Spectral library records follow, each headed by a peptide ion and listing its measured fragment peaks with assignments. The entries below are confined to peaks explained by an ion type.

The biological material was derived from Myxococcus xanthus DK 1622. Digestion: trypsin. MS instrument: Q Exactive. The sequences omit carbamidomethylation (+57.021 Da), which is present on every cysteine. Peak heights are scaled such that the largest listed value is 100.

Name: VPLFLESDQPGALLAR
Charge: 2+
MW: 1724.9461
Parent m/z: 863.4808
n,mass/charge,Abundance %,assignment
1,120.0809,15,F immonium
2,169.1334,45,a2+
3,175.1189,22,y1+
4,183.1493,43,int PL-CO
5,197.1286,67,b2+
6,211.1442,56,int PL
7,233.1656,17,int LF-CO
8,243.1327,3,int LE
9,246.1552,10,y2+
10,261.1597,19,int LF
11,292.2015,9,b3-H2O+
12,310.2127,38,b3+
13,358.2124,71,int PLF
14,390.2020,3,int FLE
15,429.2861,30,a4+
16,457.2821,32,b4+
17,471.2970,33,int PLFL
18,542.3685,13,a5+
19,543.3635,4,y5+
20,570.3633,14,b5+
21,687.3699,4,int PLFLES
22,697.4351,83,y7+
23,699.4139,12,b6+
24,808.4692,12,y8-NH3+
25,813.9482,15,y15++
26,814.4491,18,y15++ M+1
27,825.4935,66,y8+
28,901.4605,5,b8+
29,940.5217,25,y9+
30,1027.5552,80,y10+
31,1138.5790,10,y11-H2O+
32,1156.5936,100,y11+
33,1269.6813,76,y12+
34,1399.7284,3,y13-NH3+
35,1416.7438,60,y13+
36,1529.8390,29,y14+
Reliability: 0.99

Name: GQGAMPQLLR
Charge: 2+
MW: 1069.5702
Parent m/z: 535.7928
n,mass/charge,Abundance %,assignment
1,84.0451,9,Q-NH3 immonium
2,86.0971,32,L/I immonium
3,101.0717,5,Q immonium
4,104.0533,16,M immonium
5,129.0661,20,int GA
6,158.0921,6,a2+
7,169.0608,38,b2-NH3+
8,175.1191,24,y1+
9,186.0874,41,b2+
10,226.0825,7,b3-NH3+
11,226.1179,8,int PQ
12,243.1090,22,b3+
13,260.1062,4,int GAM
14,286.1511,6,a4+
15,288.2029,9,y2+
16,297.1192,9,b4-NH3+
17,313.7029,17,y5++
18,314.1457,7,b4+
19,339.2005,5,int PQL
20,401.2851,5,y3+
21,529.3442,4,y4+
22,609.3707,5,y5-NH3+
23,626.3985,100,y5+
24,757.4407,27,y6+
25,828.4750,12,y7+
26,885.4969,73,y8+
Reliability: 0.99

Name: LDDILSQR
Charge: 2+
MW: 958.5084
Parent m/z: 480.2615
n,mass/charge,Abundance %,assignment
1,84.0453,2,Q-NH3 immonium
2,86.0972,100,L/I immonium
3,88.0400,1,D immonium
4,101.0713,2,Q immonium
5,112.0874,2,R-NH3 immonium
6,158.0923,1,y1-NH3+
7,175.1191,14,y1+
8,199.1807,2,int IL-CO
9,201.1234,21,a2+
10,216.0982,2,int SQ
11,227.1756,1,int IL
12,229.1184,15,b2+
13,286.1515,2,y2-NH3+
14,303.1781,2,y2+
15,326.1356,2,b3-H2O+
16,344.1454,23,b3+
17,373.1833,2,y3-NH3+
18,390.2098,16,y3+
19,429.2362,3,a4+
20,457.2250,2,b4+
21,486.2685,2,y4-NH3+
22,503.2941,26,y4+
23,616.3783,9,y5+
24,714.3787,1,y6-NH3+
25,731.4055,21,y6+
26,846.4321,15,y7+
Reliability: 0.99